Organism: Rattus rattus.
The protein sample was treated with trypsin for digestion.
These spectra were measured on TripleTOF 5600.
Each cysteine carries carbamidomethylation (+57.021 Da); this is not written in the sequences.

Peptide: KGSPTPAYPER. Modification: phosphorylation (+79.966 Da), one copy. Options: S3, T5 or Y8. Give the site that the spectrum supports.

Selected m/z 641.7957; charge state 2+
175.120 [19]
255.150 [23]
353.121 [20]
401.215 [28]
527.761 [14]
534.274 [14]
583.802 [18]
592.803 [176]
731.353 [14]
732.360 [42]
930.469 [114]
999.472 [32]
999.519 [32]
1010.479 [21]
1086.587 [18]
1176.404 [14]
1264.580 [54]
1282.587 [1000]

Ion evidence (b3 at 353.121 and y8 at 930.469) fits S3, not T5. When tested against b3 at 353.121, y6 at 732.360 and y8 at 930.469, the placement at S3 holds and the placement at Y8 does not. The modification sits at S3, so the peptide is KGS(ph)PTPAYPER.

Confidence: 99%
Peak assignments: 175.120 is y1, 353.121 is b3, 401.215 is y3, 592.803 is precursor-H3PO4^2+, 732.360 is y6, 930.469 is y8, 999.472 is y9-H3PO4, 1010.479 is b10-H3PO4, 1282.587 is precursor